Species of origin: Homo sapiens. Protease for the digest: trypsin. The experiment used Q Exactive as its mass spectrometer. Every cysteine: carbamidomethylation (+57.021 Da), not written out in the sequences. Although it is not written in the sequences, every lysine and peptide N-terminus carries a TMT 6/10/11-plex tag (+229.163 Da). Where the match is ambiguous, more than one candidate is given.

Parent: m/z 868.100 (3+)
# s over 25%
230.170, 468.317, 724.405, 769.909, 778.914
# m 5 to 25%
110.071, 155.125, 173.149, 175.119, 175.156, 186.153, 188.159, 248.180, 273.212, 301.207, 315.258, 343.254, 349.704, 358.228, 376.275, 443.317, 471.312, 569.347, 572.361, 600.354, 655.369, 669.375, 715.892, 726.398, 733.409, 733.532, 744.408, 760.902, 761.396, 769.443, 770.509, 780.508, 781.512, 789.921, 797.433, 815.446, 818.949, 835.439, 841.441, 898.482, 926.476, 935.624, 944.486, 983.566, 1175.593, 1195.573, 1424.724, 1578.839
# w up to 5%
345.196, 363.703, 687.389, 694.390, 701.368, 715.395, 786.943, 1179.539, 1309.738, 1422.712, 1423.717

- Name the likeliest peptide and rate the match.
  AGLES[+79.9663]GAEPGDGDSDTTKK, probability 0.99

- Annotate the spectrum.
  - intact tag, 230.17
- a1+, 273.21
- b1+, 301.21
- b2+, 358.23
- y1+, 376.28
- a3+, 443.32
- y4++, 468.32
- b3+, 471.31
- y6++, 569.35
- a4+, 572.36
- b4+, 600.35
- y8++, 655.37
- b5-H3PO4+, 669.38
- b6-H3PO4+, 726.40
- y2+, 733.53
- y11++, 789.92
- b7-H3PO4+, 797.43
- parent-H3PO4+++, 835.44
- b8-H3PO4+, 926.48
- y4+, 935.62
- b11-H3PO4+, 1195.57
- y8+, 1309.74
- y11+, 1578.84

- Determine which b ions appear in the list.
  b1, b2, b3 and b4.

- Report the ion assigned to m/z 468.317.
  m/z: 468.317 | Ion: y4++ | Description: the last 4 residues (TTKK), charge 2+

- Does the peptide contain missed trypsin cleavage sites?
  1, after K18.

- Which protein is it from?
  H/ACA ribonucleoprotein complex subunit DKC1 (DKC1, O60832), residues 481 to 499.